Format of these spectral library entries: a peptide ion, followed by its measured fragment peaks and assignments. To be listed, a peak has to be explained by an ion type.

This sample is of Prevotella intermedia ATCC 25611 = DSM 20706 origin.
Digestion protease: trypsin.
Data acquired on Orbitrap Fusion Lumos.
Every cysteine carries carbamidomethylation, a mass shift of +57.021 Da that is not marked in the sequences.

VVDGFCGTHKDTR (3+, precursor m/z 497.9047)
	110.071/15 = immonium H
	120.080/19 = immonium F
	171.149/75 = a2
	175.119/13 = y1
	199.144/16 = b2
	276.167/100 = y2
	487.727/20 = y8^2+
	519.287/10 = y4
	589.772/15 = y10^2+
	590.275/19 = y10^2+ M+1
	638.284/13 = y11-H2O^2+
	647.285/72 = y11^2+
	656.347/10 = y5
	696.819/11 = y12^2+
	814.417/23 = y7
	974.446/18 = y8
Confidence in the match: very strong